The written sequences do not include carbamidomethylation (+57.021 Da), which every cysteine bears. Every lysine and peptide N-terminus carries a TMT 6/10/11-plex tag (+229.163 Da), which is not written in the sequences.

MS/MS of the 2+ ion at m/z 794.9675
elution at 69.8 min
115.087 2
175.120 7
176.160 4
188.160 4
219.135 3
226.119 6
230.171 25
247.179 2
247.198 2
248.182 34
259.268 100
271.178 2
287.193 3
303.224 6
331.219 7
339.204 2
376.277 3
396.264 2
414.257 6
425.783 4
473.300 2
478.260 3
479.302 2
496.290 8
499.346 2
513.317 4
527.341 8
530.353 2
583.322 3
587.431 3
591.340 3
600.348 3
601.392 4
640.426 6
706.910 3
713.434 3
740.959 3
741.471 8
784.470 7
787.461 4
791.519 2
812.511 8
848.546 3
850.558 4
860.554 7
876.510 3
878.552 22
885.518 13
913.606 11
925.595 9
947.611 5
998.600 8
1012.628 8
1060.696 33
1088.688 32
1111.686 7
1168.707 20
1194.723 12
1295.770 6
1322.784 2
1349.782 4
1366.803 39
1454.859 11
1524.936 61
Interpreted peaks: 175.120 y1 | 513.317 y4 | 600.348 y5 | 713.434 y6 | 784.470 y7 | 885.518 y8 | 998.600 y9 | 1111.686 y10 | 331.219 b1 | 478.260 b2 | 591.340 b3 | 876.510 b6 | 271.178 y2-17 | 496.290 y4-17 | 583.322 y5-17 | 1194.723 y11-64 | 414.257 b2-64 | 527.341 b3-64 | 640.426 b4-64 | 741.471 b5-64 | 787.461 b5-18 | 812.511 b6-64 | 925.595 b7-64 | 1012.628 b8-64 | 303.224 a1 | 230.171 intact tag
Top candidate: TM[Oxidation]LITALSPQIR
Reliability: 90%
Mods: oxidation on M2; Formula: C67[13C]4H126N17[15N]O20S; Precursor error: -1.0 ppm; Intensity explained: 28%

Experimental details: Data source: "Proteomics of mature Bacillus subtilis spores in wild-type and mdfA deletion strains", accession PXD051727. Organism(s): Bacillus subtilis PY79. The sample: strain: PY79; material: mature spores; extract: high pH reversed-phase peptide fraction; fraction: 8. The digesting enzyme was trypsin. Measurements were performed with Orbitrap Fusion as the instrument.